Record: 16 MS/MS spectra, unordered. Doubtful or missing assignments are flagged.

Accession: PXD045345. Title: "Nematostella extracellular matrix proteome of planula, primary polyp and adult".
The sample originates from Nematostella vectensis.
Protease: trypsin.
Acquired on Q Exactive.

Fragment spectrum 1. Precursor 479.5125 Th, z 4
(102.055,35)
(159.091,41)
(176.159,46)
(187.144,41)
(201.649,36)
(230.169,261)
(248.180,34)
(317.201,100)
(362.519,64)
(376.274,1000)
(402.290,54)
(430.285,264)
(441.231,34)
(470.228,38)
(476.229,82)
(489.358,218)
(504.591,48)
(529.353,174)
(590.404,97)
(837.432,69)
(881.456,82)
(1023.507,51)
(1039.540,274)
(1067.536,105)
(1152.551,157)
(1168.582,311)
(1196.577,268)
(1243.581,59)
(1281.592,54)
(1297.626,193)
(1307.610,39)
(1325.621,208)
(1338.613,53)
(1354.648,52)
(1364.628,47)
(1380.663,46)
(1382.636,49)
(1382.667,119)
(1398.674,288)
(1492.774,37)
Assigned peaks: -
Assignment: not identified

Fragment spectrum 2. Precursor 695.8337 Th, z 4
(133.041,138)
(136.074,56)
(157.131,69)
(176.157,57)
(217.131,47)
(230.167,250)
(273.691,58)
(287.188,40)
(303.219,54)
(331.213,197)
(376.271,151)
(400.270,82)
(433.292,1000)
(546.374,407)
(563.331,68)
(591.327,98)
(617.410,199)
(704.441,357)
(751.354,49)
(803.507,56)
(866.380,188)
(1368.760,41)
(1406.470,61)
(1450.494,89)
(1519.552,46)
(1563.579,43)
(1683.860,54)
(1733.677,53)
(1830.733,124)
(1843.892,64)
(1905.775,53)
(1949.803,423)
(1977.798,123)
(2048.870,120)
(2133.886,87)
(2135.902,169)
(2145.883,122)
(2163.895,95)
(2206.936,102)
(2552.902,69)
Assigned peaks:
376.271,y1 +K(+229.16)
433.292,y2 +G
546.374,y3 +I
273.691,y3++
617.410,y4 +A
704.441,y5 +S
803.507,y6 +V
1683.860,y14
1843.892,y15 +C(+57.02)
331.213,b1 +(+229.16)-T
591.327,b3 +PY
751.354,b4 +C(+57.02)
866.380,b5 +D
1450.494,b10
1563.579,b11 +I
1733.677,b13 +LG
1830.733,b14 +P
1977.798,b15 +F
2163.895,b17 +VS
2145.883,b17-H2O
303.219,a1
400.270,a2
563.331,a3
1949.803,a15
2135.902,a17
133.041,immonium C(cam)
136.074,immonium Y
230.167,cleaved tag
Assignment: (+229.16)-TPYC(+57.02)DAC(+57.02)GEEILGPFVSAIGK(+229.16), carrying a calcium ion in place of two protons (+37.947 Da) at an undetermined site 0.90

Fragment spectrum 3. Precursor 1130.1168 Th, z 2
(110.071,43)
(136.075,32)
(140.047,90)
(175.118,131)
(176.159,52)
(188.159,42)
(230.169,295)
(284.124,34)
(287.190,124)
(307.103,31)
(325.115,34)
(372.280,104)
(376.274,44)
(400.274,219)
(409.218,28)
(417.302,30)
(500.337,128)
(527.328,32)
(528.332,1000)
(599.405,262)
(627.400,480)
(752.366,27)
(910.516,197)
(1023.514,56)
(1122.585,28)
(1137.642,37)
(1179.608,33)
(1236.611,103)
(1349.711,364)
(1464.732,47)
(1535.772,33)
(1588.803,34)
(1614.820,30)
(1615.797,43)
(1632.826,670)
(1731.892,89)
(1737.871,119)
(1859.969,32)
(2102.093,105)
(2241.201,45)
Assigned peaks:
175.118,y1 +R
409.218,y3 +YA
752.366,y6 +NTQ
1023.514,y9 +GLT
1122.585,y10 +V
1179.608,y11 +G
1349.711,y13 +LG
1464.732,y14 +D
1535.772,y15 +A
1632.826,y16 +P
1731.892,y17 +V
1859.969,y18 +Q
287.190,b1 +(+229.16)-G
400.274,b2 +L
528.332,b3 +Q
627.400,b4 +V
910.516,b7 +PAD
1137.642,b10 +LGG
1614.820,y16-H2O
1615.797,y16-NH3
372.280,a2
500.337,a3
599.405,a4
284.124,int(PAD)
136.075,immonium Y
230.169,cleaved tag
Assignment: (+229.16)-GLQVPADLGGVGLTNTQYAR 0.99
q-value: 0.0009; Order not shown by the fragments: L8-G9, G12-T14, N15-Q17, Y18-A19

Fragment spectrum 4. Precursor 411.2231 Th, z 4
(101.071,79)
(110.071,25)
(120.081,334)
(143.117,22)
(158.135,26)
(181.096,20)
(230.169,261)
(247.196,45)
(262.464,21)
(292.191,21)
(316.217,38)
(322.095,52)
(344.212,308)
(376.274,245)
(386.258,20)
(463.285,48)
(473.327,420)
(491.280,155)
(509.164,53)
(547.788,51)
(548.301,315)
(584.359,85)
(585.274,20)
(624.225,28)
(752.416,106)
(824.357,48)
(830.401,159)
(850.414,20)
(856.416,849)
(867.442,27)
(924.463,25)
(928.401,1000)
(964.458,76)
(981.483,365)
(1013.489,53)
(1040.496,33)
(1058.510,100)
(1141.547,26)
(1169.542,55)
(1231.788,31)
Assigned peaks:
376.274,y1 +K(+229.16)
473.327,y2 +P
867.442,y5 +D(+37.95)IQ
924.463,y6 +G
981.483,y7 +G
547.788,y8++ +I
344.212,b1 +(+229.16)-N
491.280,b2 +F
548.301,b3 +G
928.401,b7
1169.542,b9 +IQ
584.359,y3-NH3
850.414,y5-NH3
964.458,y7-NH3
316.217,a1
463.285,a2
1141.547,a9
101.071,immonium Q
120.081,immonium F
230.169,cleaved tag
Assignment: (+229.16)-NFGIGGDIQPK(+229.16) plus a calcium ion in place of two protons (+37.947 Da), site not determined 0.90

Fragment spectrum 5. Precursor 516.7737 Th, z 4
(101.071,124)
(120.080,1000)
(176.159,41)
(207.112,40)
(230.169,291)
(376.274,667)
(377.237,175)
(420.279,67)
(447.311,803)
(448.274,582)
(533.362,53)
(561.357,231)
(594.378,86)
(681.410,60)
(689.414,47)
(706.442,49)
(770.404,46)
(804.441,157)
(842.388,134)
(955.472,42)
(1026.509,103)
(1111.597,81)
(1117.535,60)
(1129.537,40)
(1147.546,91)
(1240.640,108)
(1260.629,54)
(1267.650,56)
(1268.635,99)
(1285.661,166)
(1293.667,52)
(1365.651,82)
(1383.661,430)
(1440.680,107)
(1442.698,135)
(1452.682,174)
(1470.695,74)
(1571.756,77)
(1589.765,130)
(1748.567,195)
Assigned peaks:
376.274,y1 +K(+229.16)
447.311,y2 +A
594.378,y3 +F
681.410,y4 +S
1147.546,y8
1260.629,y9 +I
377.237,b1 +(+229.16)-F
448.274,b2 +A
561.357,b3 +I
689.414,b4 +Q
804.441,b5 +D
1268.635,b9
1383.661,b10 +D
1470.695,b11 +S
1129.537,y8-H2O
1365.651,b10-H2O
1452.682,b11-H2O
420.279,a2
533.362,a3
1240.640,a9
1442.698,a11
101.071,immonium Q
120.080,immonium F
230.169,cleaved tag
Assignment: (+229.16)-FAIQDIAIEDSFAK(+229.16) plus a calcium ion in place of two protons (+37.947 Da), site not determined 0.90

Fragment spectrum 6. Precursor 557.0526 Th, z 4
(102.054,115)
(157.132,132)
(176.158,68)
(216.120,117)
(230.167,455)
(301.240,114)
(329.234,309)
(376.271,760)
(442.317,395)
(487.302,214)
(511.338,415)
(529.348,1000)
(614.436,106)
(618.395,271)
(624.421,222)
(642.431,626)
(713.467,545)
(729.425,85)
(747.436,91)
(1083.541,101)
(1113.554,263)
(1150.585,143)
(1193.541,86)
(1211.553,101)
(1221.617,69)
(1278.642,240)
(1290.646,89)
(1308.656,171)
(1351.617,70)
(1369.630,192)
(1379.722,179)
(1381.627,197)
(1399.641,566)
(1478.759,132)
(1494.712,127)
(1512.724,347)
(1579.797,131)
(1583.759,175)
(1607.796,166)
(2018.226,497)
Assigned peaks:
376.271,y1 +K(+229.16)
618.395,y3 +LE
747.436,y4 +E
1399.641,y11
1512.724,y12 +I
1583.759,y13 +A
329.234,b1 +(+229.16)-V
442.317,b2 +I
529.348,b3 +S
642.431,b4 +L
713.467,b5 +A
1150.585,b9
1221.617,b10 +A
1308.656,b11 +S
1478.759,b13 +VA
1607.796,b14 +E
487.302,y2-H2O
729.425,y4-H2O
1211.553,y9-NH3
1381.627,y11-H2O
1494.712,y12-H2O
511.338,b3-H2O
624.421,b4-H2O
1290.646,b11-H2O
301.240,a1
614.436,a4
1579.797,a14
102.054,immonium E
230.167,cleaved tag
Assignment: (+229.16)-VISLAIGNDASVAELEK(+229.16) + a calcium ion in place of two protons (+37.947 Da) (site open) 0.90

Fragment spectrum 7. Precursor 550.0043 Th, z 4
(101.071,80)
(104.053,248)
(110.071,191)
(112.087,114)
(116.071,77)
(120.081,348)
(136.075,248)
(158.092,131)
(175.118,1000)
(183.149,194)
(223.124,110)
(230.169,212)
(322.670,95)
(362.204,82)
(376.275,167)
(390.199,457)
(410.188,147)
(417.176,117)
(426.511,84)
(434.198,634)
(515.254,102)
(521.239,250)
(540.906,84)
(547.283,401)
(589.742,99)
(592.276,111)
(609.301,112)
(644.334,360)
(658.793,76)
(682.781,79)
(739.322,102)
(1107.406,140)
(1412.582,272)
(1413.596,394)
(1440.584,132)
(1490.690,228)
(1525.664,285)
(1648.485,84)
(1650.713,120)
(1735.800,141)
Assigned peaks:
175.118,y1 +R
434.198,y4 +GSD
547.283,y5 +L
644.334,y6 +P
322.670,y6++
390.199,b1 +(+229.16)-C(+57.02)
521.239,b2 +M
592.276,b3 +A
1107.406,b7
1440.584,b10 +VAY
1650.713,b12 +LP
158.092,y1-NH3
417.176,y4-NH3
362.204,a1
1412.582,a10
101.071,immonium Q
104.053,immonium M
112.087,immonium R-NH3
120.081,immonium F
136.075,immonium Y
230.169,cleaved tag
1413.596,a10 M+1
Assignment: (+229.16)-C(+57.02)MADSFQVAYLPLGSDR and a calcium ion in place of two protons (+37.947 Da), position not fixed by the fragments 0.90

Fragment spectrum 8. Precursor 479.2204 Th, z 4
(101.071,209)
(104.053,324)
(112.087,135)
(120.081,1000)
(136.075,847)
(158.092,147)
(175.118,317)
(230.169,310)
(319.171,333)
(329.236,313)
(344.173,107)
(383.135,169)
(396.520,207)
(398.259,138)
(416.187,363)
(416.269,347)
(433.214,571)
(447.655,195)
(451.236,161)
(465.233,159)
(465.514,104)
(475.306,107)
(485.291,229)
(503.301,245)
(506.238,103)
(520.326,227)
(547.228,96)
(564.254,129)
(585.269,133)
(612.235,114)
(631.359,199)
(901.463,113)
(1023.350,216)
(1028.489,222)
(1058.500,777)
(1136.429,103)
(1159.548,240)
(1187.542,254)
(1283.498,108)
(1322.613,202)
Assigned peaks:
175.118,y1 +R
319.171,y3 +GS
433.214,y4 +N
564.254,y5 +M
1023.350,y8 +E(+37.95)EY
1136.429,y9 +L
1283.498,y10 +F
329.236,b1 +(+229.16)-V
416.269,b2 +S
503.301,b3 +S
631.359,b4 +Q
1058.500,b7 +FLE(+37.95)
1187.542,b8 +E
158.092,y1-NH3
416.187,y4-NH3
547.228,y5-NH3
398.259,b2-H2O
485.291,b3-H2O
475.306,a3
1159.548,a8
101.071,immonium Q
104.053,immonium M
112.087,immonium R-NH3
120.081,immonium F
136.075,immonium Y
230.169,cleaved tag
Assignment: (+229.16)-VSSQFLEEYMNGSR with a calcium ion in place of two protons (+37.947 Da); the site is not settled 0.90

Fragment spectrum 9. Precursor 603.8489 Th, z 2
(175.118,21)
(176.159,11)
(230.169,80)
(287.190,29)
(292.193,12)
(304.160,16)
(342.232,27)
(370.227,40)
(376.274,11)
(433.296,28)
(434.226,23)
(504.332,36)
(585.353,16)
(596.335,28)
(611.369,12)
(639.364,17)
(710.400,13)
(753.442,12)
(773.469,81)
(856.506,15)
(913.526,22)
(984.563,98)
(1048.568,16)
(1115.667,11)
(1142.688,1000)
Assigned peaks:
376.274,y1 +K(+229.16)
433.296,y2 +G
504.332,y3 +A
773.469,y6 +P(+15.99)GV
287.190,b1 +(+229.16)-G
434.226,b2 +M(+15.99)
856.506,y7-CH4SO
370.227,b2-CH4SO
639.364,b5-CH4SO
710.400,b6-CH4SO
230.169,cleaved tag
Assignment: (+229.16)-GM(+15.99)P(+15.99)GVAGK(+229.16) 0.40

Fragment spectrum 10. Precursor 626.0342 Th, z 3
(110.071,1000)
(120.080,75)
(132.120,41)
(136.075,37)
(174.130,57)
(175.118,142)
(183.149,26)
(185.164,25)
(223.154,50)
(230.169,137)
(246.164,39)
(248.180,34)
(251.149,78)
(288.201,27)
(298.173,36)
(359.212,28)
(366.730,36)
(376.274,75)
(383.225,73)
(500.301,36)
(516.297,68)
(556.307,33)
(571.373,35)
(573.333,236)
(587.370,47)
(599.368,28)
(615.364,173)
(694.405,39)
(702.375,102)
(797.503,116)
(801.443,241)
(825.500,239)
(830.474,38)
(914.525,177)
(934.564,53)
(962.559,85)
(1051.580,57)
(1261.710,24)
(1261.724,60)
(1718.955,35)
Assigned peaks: -
Assignment: no peptide assigned

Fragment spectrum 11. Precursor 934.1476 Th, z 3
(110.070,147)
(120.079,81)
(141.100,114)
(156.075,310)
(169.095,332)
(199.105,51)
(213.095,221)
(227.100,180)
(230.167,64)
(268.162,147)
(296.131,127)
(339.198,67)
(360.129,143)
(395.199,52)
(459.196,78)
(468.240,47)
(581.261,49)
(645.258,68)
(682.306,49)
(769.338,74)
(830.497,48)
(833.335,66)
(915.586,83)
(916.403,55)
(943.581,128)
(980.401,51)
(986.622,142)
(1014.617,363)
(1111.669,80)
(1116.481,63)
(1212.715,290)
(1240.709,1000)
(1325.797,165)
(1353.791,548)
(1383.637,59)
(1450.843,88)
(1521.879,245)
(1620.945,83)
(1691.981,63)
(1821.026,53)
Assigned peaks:
156.075,y1 +H
213.095,y2 +G
360.129,y3 +M(+15.99)
459.196,y4 +V
645.258,y6 +GE
833.335,y8 +ST
980.401,y9 +F
830.497,b5
943.581,b6 +L
1014.617,b7 +A
1111.669,b8 +P
1240.709,b9 +E
1353.791,b10 +L
1450.843,b11 +P
1521.879,b12 +A
1620.945,b13 +V
1691.981,b14 +A
1821.026,b15 +E
296.131,y3-CH4SO
395.199,y4-CH4SO
581.261,y6-CH4SO
682.306,y7-CH4SO
769.338,y8-CH4SO
916.403,y9-CH4SO
1116.481,y11-CH4SO
1383.637,y14-CH4SO
915.586,a6
986.622,a7
1212.715,a9
1325.797,a10
141.100,int(AP-CO)
169.095,int(AP)
199.105,int(PE-CO)
227.100,int(PE)
268.162,int(PAV)
339.198,int(PAVA)
468.240,int(PAVAE)
110.070,immonium H
120.079,immonium F
230.167,cleaved tag
Assignment: (+229.16)-LRPSFLAPELPAVAEFSTGEVM(+15.99)GH 0.99
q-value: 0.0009; Order not shown by the fragments: L1-F5, S17-T18, G19-E20

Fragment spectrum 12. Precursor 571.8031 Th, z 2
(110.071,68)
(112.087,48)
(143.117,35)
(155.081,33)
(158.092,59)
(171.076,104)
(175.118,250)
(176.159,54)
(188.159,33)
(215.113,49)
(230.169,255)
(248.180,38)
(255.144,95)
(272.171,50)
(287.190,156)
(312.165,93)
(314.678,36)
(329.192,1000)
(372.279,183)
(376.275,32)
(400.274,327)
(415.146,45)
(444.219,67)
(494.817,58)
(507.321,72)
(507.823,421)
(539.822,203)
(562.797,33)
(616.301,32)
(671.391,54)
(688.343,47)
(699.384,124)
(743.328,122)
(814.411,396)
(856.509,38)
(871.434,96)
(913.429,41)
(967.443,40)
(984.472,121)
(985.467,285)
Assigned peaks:
175.118,y1 +R
272.171,y2 +P
329.192,y3 +G
444.219,y4 +D
743.328,y7 +P(+15.99)GE
287.190,b1 +(+229.16)-G
400.274,b2 +L
699.384,b5 +P(+15.99)GE
814.411,b6 +D
871.434,b7 +G
158.092,y1-NH3
255.144,y2-NH3
312.165,y3-NH3
372.279,a2
671.391,a5
562.797,p-H2O++
155.081,int(GP)
171.076,int(P(+15.99)G)
415.146,int(P(+15.99)GED)
112.087,immonium R-NH3
230.169,cleaved tag
Assignment: (+229.16)-GLP(+15.99)GEDGPR 0.70

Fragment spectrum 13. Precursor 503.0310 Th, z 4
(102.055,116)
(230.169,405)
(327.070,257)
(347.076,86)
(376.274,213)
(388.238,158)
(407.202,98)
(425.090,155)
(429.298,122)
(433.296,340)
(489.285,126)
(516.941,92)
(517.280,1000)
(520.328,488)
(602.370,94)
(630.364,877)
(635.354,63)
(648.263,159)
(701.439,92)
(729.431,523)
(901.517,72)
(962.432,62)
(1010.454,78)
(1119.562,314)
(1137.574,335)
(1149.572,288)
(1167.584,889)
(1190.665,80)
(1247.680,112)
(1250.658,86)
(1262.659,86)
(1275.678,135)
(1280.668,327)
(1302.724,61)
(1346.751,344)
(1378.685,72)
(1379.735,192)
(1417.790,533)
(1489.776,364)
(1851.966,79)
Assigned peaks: -
Assignment: none found

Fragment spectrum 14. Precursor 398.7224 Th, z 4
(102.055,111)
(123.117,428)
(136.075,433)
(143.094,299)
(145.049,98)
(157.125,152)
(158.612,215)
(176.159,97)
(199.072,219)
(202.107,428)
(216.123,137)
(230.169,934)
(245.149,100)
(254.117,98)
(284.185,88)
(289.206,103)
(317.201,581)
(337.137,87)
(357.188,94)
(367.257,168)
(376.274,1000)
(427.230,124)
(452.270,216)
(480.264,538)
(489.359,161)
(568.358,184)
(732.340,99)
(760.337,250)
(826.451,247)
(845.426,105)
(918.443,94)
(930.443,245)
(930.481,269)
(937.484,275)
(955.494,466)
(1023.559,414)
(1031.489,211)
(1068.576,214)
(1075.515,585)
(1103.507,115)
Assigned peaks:
376.274,y1 +K(+229.16)
489.359,y2 +L
317.201,b1 +(+229.16)-S
480.264,b2 +Y
760.337,b4 +LE(+37.95)
1103.507,b7 +LTE
289.206,a1
452.270,a2
732.340,a4
1075.515,a7
102.055,immonium E
136.075,immonium Y
230.169,cleaved tag
Assignment: (+229.16)-SYLELTELK(+229.16) + a calcium ion in place of two protons (+37.947 Da) (site open) 0.90

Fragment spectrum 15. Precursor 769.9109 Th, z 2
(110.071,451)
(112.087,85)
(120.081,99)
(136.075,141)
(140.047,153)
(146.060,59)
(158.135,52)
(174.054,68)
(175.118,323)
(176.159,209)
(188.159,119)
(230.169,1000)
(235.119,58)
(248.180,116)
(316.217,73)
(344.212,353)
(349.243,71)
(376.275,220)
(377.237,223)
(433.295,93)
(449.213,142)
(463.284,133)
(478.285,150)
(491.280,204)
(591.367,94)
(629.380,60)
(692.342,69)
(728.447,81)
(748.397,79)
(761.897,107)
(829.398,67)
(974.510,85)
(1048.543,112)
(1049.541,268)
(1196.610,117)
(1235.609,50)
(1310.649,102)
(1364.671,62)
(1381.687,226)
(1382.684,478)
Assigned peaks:
175.118,y1 +R
1048.543,y9
344.212,b1 +(+229.16)-N
491.280,b2 +F
974.510,b7
449.213,y3-NH3
316.217,a1
463.284,a2
112.087,immonium R-NH3
120.081,immonium F
230.169,cleaved tag
Assignment: (+229.16)-NFPETVGVW(+3.99)TR 0.40

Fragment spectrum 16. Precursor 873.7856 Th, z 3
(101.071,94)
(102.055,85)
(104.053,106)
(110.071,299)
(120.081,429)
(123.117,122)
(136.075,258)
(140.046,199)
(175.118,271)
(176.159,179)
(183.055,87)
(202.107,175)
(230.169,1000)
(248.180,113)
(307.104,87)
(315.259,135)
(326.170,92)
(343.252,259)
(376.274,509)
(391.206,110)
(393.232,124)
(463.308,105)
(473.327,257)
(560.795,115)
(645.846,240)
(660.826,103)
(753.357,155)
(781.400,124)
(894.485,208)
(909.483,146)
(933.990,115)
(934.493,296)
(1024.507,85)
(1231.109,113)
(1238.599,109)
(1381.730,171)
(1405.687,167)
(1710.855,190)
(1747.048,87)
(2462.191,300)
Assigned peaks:
175.118,y1 +R
909.483,y7
1024.507,y8 +D
1238.599,y10 +VD
933.990,y14++
393.232,b1 +(+229.16)-Y
753.357,b5
1381.730,b9
1710.855,b12 +VDD
102.055,immonium E
104.053,immonium M
120.081,immonium F
136.075,immonium Y
230.169,cleaved tag
Assignment: (+229.16)-YSTGDGK(+229.16)VN(+0.98)VDDFMEILTR 0.85
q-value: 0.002; Order not shown by the fragments: S2-D5, G6-N9, V10-D11, F13-T18